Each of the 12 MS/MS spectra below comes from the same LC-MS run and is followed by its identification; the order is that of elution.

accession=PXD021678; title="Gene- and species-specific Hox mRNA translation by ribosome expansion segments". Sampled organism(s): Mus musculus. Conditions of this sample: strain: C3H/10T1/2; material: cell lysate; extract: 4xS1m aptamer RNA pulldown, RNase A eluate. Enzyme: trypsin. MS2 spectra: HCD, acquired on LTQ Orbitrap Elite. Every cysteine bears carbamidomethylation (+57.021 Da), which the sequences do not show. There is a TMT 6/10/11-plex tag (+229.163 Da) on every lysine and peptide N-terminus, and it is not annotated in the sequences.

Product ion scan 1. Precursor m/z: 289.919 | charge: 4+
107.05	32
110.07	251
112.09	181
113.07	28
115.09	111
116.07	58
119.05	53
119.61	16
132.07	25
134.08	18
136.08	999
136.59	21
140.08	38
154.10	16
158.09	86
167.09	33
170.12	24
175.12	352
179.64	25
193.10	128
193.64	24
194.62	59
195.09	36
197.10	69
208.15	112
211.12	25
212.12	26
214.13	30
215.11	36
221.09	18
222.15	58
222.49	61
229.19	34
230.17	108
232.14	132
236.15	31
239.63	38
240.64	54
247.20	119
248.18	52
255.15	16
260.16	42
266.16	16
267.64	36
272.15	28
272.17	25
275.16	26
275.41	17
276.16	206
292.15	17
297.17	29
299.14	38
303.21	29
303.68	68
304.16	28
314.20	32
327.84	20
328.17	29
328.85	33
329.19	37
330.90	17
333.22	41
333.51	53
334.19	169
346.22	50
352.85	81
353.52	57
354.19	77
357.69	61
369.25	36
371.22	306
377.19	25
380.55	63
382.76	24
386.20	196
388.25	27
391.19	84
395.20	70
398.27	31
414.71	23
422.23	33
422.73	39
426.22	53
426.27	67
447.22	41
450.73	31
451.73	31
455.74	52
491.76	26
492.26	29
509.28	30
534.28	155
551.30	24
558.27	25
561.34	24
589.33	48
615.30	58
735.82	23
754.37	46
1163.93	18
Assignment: RGYYGRR - 0.98
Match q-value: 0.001
Marked peaks:
y1	175.12
y3	388.25
y3++	194.62
y4	551.30
y4++	276.16
y5++	357.69
y6++	386.20
b1++	193.64
b2++	222.15
b3++	303.68
y1-NH3	158.09
y2-NH3	314.20
y3-NH3	371.22
y4-NH3	534.28
y4-NH3++	267.64
y6-NH3	754.37
b2-NH3	426.27
b3-NH3	589.33
internal GY-CO	193.10
internal GR	214.13
internal GY	221.09
internal YGR	377.19
immonium R-NH3	112.09
immonium Y	136.08
intact tag	230.17

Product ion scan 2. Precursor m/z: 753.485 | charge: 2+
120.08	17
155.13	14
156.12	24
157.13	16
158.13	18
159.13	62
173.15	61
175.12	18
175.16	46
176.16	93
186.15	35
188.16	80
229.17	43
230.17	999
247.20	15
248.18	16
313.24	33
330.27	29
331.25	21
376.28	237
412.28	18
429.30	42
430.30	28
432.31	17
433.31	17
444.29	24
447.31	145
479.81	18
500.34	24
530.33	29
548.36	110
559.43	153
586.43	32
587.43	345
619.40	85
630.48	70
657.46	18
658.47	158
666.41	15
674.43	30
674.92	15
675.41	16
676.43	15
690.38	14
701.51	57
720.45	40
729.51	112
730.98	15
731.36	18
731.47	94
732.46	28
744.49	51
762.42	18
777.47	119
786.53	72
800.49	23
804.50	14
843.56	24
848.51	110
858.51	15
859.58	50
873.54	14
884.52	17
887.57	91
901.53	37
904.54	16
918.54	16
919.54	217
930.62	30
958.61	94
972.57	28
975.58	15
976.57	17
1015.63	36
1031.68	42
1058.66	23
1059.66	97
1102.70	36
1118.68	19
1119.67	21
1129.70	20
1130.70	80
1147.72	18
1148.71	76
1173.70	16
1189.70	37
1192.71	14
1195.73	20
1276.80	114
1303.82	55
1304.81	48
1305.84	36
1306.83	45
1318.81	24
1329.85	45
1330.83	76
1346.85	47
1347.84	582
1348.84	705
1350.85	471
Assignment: KAAGTATAK - 0.99
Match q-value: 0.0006
From protein: Histone H1.4 (H1-4, P43274)
Marked peaks:
y1	376.28
y2	447.31
y3	548.36
y4	619.40
y5	720.45
y6	777.47
y7	848.51
y8	919.54
b1	587.43
b2	658.47
b3	729.51
b4	786.53
b5	887.57
b5++	444.29
b6	958.61
b6++	479.81
b7	1059.66
b7++	530.33
b8	1130.70
y2-H2O	429.30
y8-H2O	901.53
a1	559.43
a2	630.48
a3	701.51
a5	859.58
a6	930.62
a8	1102.70
prec-H2O++	744.49
intact tag	230.17

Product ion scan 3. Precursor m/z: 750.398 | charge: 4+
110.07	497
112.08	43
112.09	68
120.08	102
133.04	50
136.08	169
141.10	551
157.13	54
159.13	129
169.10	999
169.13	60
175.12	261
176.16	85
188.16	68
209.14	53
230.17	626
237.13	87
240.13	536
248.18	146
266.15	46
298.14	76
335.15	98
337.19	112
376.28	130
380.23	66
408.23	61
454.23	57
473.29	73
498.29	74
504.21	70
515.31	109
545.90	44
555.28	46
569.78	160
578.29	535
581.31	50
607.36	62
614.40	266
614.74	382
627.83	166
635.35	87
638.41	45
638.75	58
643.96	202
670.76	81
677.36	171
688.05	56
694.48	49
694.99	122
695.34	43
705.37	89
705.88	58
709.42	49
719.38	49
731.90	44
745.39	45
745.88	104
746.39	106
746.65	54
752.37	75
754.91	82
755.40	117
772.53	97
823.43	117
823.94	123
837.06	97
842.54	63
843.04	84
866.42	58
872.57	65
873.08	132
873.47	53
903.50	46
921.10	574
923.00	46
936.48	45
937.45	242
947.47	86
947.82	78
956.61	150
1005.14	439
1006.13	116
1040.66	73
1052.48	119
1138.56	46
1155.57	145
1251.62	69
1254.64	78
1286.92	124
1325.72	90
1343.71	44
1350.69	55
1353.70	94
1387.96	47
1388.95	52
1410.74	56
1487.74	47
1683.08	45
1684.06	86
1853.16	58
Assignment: ERHPGSFDVVHVKDANGNSFATR - 0.99
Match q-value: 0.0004
From protein: Small ribosomal subunit protein eS4 (Rps4x, P62702)
Marked peaks:
y1	175.12
y5	581.31
y6	695.34
y7	752.37
y8	866.42
y9	937.45
y10	1052.48
y11++	705.37
y12++	754.91
y13++	823.43
b2	515.31
b8	1155.57
b8++	578.29
b9	1254.64
b9++	627.83
b10	1353.70
b10++	677.36
b11++	745.88
b14+++	688.05
y12-NH3++	746.39
b2-NH3	498.29
b3-NH3	635.35
b8-NH3	1138.56
b8-NH3++	569.78
a10	1325.72
internal PGSFD	504.21
internal HVKD	709.42
immonium H	110.07
immonium R-NH3	112.09
immonium F	120.08
intact tag	230.17
y12++ 13C	755.40

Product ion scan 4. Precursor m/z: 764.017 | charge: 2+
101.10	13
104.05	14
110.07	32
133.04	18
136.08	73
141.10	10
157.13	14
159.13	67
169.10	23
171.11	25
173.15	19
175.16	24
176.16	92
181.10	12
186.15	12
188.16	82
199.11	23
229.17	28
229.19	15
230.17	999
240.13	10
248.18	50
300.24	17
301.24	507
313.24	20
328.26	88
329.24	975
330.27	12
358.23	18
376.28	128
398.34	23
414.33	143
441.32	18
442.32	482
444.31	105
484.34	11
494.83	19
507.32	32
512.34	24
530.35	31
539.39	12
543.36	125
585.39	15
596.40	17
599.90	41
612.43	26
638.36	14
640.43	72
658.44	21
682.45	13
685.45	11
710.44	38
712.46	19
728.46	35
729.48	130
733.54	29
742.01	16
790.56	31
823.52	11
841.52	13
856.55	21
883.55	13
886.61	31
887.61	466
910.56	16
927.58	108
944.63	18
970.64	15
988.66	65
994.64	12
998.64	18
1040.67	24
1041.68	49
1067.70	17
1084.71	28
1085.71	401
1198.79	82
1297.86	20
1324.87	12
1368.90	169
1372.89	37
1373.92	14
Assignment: VIPTPGKK - 0.99
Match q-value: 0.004
From protein: Nucleolin (Ncl, P09405)
Marked peaks:
y1	376.28
y2	733.54
y3	790.56
y4	887.61
y4++	444.31
y5	988.66
y5++	494.83
y6	1085.71
y6++	543.36
y7	1198.79
y7++	599.90
b1	329.24
b2	442.32
b4	640.43
y6-H2O	1067.70
a1	301.24
a2	414.33
a4	612.43
internal PT-CO	171.11
internal PT-H2O	181.10
internal PT	199.11
internal PGK	512.34
internal PTPGK	710.44
intact tag	230.17

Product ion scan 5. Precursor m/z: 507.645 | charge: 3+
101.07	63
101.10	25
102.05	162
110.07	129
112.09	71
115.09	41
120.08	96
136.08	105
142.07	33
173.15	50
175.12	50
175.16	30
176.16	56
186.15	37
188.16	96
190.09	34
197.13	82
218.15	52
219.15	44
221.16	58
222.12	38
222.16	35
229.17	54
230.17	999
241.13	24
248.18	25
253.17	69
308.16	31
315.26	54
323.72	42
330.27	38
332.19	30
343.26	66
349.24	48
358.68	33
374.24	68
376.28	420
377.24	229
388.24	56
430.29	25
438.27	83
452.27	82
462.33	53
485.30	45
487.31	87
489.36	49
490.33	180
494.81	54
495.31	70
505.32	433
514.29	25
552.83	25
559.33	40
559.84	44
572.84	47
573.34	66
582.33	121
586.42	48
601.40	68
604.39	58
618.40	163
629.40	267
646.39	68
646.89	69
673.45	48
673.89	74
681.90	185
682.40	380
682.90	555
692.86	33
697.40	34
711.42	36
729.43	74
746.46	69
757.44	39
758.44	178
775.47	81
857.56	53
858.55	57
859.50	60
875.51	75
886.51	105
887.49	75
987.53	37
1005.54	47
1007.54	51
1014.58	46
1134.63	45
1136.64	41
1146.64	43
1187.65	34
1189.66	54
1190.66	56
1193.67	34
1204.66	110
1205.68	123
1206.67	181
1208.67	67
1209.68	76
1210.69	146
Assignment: FLREQIEK - 0.99
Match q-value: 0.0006
From protein: La-related protein 7 (Larp7, Q05CL8)
Marked peaks:
y1	376.28
y2	505.32
y2++	253.17
y3	618.40
y4	746.46
y5	875.51
y7++	572.84
b1	377.24
b2	490.33
b3++	323.72
b4	775.47
b4++	388.24
b5++	452.27
y2-H2O	487.31
y4-NH3	729.43
y6-NH3	1014.58
b3-NH3	629.40
b4-NH3	758.44
b5-NH3	886.51
a1	349.24
a2	462.33
immonium Q	101.07
immonium E	102.05
immonium R-NH3	112.09
immonium F	120.08
intact tag	230.17
y7++ 13C	573.34

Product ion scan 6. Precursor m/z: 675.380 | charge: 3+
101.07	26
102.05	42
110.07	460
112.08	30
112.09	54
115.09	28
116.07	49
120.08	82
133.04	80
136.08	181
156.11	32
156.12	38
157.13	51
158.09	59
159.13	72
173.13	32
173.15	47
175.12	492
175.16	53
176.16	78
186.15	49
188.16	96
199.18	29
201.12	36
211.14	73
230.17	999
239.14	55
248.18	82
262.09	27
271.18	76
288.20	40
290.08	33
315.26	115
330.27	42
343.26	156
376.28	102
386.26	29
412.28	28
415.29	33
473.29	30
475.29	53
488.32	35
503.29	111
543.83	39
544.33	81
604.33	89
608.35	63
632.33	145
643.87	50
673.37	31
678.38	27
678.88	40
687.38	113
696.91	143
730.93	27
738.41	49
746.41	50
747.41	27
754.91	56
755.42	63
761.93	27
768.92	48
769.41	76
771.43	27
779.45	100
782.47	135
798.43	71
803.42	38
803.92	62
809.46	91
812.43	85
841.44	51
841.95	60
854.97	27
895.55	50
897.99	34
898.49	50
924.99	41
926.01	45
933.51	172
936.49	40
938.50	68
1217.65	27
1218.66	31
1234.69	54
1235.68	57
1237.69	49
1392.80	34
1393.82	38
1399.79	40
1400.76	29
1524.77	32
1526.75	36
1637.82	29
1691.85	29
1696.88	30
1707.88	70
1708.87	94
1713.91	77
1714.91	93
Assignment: LCEPKEASYSLIR - 0.99
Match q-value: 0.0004
From protein: Heterochromatin protein 1-binding protein 3 (Hp1bp3, Q3TEA8)
Marked peaks:
y1	175.12
y2	288.20
y4	488.32
y6	738.41
y7	809.46
y8	938.50
y10	1392.80
y10++	696.91
y12++	841.44
b1	343.26
b2	503.29
b3	632.33
b5++	543.83
b6++	608.35
b7++	643.87
b8++	687.38
b9++	768.92
b10++	812.43
y1-NH3	158.09
y2-NH3	271.18
b8-H2O++	678.38
b10-H2O++	803.42
b10-NH3++	803.92
a1	315.26
a2	475.29
a3	604.33
immonium E	102.05
immonium R-NH3	112.09
immonium C(cam)	133.04
immonium Y	136.08
intact tag	230.17
b8-H2O++ 13C	678.88
b9++ 13C	769.41
y12++ 13C	841.95
y10 13C	1393.82

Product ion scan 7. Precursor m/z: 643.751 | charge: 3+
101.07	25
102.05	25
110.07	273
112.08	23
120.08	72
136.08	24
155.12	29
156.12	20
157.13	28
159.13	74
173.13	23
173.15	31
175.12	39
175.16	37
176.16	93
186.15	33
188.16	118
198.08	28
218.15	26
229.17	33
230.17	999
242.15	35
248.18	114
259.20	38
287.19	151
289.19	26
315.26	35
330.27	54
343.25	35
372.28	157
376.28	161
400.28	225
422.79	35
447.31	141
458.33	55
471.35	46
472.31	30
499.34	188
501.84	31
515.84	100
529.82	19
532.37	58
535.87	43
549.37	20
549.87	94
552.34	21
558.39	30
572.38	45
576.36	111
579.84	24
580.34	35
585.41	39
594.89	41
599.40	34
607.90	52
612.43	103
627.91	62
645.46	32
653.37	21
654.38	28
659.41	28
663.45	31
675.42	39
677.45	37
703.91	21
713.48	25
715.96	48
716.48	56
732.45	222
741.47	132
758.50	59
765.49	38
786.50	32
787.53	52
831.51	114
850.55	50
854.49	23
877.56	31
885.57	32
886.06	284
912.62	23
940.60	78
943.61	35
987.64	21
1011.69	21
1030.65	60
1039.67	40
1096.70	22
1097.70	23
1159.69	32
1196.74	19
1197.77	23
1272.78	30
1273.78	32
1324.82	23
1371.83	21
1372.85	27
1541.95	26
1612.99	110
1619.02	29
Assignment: GIVLEKVGVEAK - 0.99
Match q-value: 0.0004
From protein: Small ribosomal subunit protein uS12 (Rps23, P62267)
Marked peaks:
y1	376.28
y2	447.31
y3	576.36
y4	675.42
y5	732.45
y6	831.51
y7++	594.89
y8++	659.41
y9++	715.96
y10++	765.49
b1	287.19
b2	400.28
b3	499.34
b4	612.43
b5	741.47
b6++	549.87
b7++	599.40
b8++	627.91
b9++	677.45
a1	259.20
a2	372.28
a3	471.35
a5	713.48
immonium E	102.05
intact tag	230.17

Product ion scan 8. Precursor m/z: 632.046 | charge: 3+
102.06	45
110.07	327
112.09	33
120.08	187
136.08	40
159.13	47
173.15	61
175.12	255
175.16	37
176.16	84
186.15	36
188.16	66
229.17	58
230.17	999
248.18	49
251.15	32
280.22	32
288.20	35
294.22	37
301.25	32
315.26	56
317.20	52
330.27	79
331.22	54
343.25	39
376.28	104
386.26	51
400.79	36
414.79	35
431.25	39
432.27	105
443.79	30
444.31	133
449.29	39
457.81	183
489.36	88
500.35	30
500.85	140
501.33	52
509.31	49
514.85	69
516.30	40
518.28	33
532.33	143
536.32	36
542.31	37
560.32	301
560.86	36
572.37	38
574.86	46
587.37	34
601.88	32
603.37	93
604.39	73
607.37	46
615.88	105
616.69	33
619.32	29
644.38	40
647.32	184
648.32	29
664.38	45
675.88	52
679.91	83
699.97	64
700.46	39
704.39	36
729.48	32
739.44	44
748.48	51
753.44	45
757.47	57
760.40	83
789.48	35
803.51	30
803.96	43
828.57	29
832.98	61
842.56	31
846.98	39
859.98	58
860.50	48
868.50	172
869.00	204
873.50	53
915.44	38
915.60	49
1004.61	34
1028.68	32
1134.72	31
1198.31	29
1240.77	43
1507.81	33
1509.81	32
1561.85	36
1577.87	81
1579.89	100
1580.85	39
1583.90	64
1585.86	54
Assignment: SNSEILKQFTLR - 0.99
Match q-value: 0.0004
From protein: NFX1-type zinc finger-containing protein 1 (Znfx1, Q8R151)
Marked peaks:
y1	175.12
y2	288.20
y4	536.32
y5	664.38
y7	1134.72
b1	317.20
b2	431.25
b3	518.28
b4	647.32
b5	760.40
b6	873.50
b7++	615.88
b8++	679.91
b9++	753.44
b10++	803.96
b11++	860.50
y6-NH3	1004.61
b7-NH3++	607.37
a4	619.32
immonium E	102.06
immonium R-NH3	112.09
immonium F	120.08
intact tag	230.17

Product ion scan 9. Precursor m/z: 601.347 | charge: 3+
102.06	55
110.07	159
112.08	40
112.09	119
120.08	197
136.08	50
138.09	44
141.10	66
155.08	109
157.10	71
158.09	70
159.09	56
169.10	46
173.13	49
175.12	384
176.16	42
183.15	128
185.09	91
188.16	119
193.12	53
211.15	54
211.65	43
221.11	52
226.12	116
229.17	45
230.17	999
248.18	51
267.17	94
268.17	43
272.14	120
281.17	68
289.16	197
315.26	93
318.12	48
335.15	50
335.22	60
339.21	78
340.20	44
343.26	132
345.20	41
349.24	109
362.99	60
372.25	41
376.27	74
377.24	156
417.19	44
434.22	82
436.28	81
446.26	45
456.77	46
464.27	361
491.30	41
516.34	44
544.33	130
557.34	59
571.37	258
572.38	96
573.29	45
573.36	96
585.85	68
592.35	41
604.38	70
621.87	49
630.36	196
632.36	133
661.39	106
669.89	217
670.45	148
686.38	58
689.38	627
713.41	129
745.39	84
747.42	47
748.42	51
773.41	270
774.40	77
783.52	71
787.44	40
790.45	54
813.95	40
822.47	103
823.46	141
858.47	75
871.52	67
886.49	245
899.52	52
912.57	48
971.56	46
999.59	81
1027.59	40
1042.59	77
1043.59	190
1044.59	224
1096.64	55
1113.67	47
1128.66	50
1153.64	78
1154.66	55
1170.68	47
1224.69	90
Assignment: FSPAGPILSIRVCR - 0.99
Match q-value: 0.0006
From protein: Polyadenylate-binding protein 1 (Pabpc1, P29341)
Marked peaks:
y1	175.12
y2	335.15
y3	434.22
y6	790.45
y9	1113.67
y9++	557.34
y10	1170.68
y10++	585.85
y12++	669.89
y13++	713.41
b1	377.24
b2	464.27
b4	632.36
b5	689.38
b7	899.52
y1-NH3	158.09
y2-NH3	318.12
y3-NH3	417.19
y4-NH3	573.29
y5-NH3	686.38
y6-NH3	773.41
y7-NH3	886.49
y8-NH3	999.59
y9-NH3	1096.64
y10-NH3	1153.64
y11-NH3	1224.69
b2-H2O	446.26
a1	349.24
a2	436.28
a5	661.39
a7	871.52
internal PAG	226.12
internal GPI	268.17
immonium R-NH3	112.09
immonium F	120.08
intact tag	230.17

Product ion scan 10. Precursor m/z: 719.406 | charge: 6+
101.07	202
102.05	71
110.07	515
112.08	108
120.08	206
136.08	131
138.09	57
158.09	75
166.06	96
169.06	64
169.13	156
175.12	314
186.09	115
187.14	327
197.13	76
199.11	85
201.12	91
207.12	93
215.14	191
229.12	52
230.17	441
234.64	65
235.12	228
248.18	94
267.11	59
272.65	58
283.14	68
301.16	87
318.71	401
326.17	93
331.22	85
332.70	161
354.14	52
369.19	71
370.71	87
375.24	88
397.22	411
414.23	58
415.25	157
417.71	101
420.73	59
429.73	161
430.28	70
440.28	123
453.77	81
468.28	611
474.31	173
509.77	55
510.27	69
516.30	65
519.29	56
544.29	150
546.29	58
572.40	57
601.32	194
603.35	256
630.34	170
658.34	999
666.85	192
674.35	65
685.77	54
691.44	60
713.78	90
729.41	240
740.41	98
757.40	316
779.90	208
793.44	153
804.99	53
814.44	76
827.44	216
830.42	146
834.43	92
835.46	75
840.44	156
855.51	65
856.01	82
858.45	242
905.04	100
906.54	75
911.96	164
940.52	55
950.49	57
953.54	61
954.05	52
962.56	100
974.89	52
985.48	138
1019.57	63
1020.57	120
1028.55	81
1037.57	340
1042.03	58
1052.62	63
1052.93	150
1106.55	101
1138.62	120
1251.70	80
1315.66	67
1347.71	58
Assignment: AGGEGGVTLGQPHLSRQDLATLDVTKLTPLSHEVISR - 0.99
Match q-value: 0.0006
From protein: Eukaryotic translation initiation factor 2 subunit 3, X-linked (Eif2s3x, Q9Z0N1)
Marked peaks:
y1	175.12
y3	375.24
y4	474.31
y5	603.35
y6	740.41
y6++	370.71
y7	827.44
y7++	414.23
y8	940.52
y9	1037.57
y9++	519.29
y10	1138.62
y11	1251.70
y12++	804.99
y13++	855.51
y14++	905.04
y15++	962.56
b3	415.25
b4	544.29
b5	601.32
b6	658.34
b7	757.40
b8	858.45
b10	1028.55
y1-NH3	158.09
y9-H2O	1019.57
y15-NH3++	954.05
b8-H2O	840.44
b9-H2O	953.54
a4	516.30
a6	630.34
a7	729.41
internal SHE	354.14
immonium Q	101.07
immonium E	102.05
immonium H	110.07
intact tag	230.17
y13++ 13C	856.01

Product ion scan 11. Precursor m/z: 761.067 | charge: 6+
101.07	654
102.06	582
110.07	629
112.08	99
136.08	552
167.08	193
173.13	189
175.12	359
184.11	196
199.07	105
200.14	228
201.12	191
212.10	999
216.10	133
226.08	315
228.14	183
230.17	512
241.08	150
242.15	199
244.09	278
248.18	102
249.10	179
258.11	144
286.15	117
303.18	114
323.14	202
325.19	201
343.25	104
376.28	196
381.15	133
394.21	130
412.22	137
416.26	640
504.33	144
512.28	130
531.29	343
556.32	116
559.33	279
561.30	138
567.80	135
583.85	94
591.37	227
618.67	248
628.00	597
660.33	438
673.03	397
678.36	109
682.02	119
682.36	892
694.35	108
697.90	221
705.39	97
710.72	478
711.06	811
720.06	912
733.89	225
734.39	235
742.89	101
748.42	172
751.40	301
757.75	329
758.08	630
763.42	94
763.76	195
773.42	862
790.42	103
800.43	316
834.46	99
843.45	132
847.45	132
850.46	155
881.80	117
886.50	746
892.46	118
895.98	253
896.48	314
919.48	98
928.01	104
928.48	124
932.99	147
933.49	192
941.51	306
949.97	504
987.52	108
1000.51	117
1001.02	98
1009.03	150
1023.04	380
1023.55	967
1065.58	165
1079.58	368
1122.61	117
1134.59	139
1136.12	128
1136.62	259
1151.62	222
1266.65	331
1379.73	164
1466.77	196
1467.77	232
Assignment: ITDKSYIDRDSEYLLQENEPNLSLDQHLLEDLQR - 0.99
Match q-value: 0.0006
From protein: ATP-dependent DNA/RNA helicase DHX36 (Dhx36, Q8VHK9)
Marked peaks:
y1	175.12
y2	303.18
y3	416.26
y4	531.29
y5	660.33
y6	773.42
y7	886.50
y8++	512.28
y9	1151.62
y10	1266.65
y11	1379.73
y12	1466.77
y12++	733.89
y13++	790.42
y14++	847.45
y15++	895.98
b1	343.25
b3	559.33
b6++	583.85
b8++	697.90
b12++	941.51
b12+++	628.00
b13++	1023.04
b13+++	682.36
b14++	1079.58
b14+++	720.06
b15++	1136.12
b15+++	757.75
b16+++	800.43
b17+++	843.45
y2-NH3	286.15
y9-NH3	1134.59
y9-NH3++	567.80
b12-NH3++	932.99
internal LS-CO	173.13
internal PN-CO	184.11
internal NL-CO	200.14
internal LS	201.12
internal PN	212.10
internal EN-CO	216.10
internal EN-H2O	226.08
internal NL	228.14
internal LQ	242.15
internal EN	244.09
internal QE	258.11
internal PNL	325.19
internal DQH	381.15
internal PNLS	412.22
immonium Q	101.07
immonium E	102.06
immonium H	110.07
immonium Y	136.08
intact tag	230.17
y12++ 13C	734.39
b15+++ 13C	758.08
y15++ 13C	896.48
b12-NH3++ 13C	933.49
b15++ 13C	1136.62
y12 13C	1467.77

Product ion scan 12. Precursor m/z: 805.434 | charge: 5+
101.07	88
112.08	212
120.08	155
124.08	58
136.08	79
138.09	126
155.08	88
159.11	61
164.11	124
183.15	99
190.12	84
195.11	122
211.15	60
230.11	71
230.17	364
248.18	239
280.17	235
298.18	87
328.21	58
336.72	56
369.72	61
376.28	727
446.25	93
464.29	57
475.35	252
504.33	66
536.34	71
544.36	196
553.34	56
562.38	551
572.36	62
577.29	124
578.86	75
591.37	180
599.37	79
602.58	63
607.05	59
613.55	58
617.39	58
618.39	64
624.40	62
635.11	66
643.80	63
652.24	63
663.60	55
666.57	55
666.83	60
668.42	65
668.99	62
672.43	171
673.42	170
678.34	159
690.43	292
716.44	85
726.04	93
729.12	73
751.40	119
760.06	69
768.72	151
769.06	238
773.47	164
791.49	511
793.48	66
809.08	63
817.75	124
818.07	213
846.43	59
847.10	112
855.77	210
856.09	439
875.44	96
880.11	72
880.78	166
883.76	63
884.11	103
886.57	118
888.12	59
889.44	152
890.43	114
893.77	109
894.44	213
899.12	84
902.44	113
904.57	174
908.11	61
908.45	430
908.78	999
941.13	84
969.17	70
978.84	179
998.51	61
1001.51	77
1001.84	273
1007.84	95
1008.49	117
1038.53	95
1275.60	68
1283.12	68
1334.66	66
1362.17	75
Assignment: SEMTPEELQKREEEEFNTGPLSVLTQSVK - 0.99
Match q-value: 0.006
From protein: Small nuclear ribonucleoprotein Sm D2 (Snrpd2, P62317)
Marked peaks:
y1	376.28
y2	475.35
y3	562.38
y4	690.43
y5	791.49
y6	904.57
b2	446.25
b3	577.29
b4	678.34
b15+++	768.72
b16+++	817.75
b17++	1283.12
b17+++	855.77
b18+++	889.44
b19++	1362.17
b19+++	908.45
y3-H2O	544.36
y4-H2O	672.43
y4-NH3	673.42
y4-H2O++	336.72
y5-H2O	773.47
y6-H2O	886.57
internal PLS-H2O	280.17
internal PLS	298.18
immonium Q	101.07
immonium F	120.08
intact tag	230.17
b15+++ 13C	769.06
b17+++ 13C	856.09
b19+++ 13C	908.78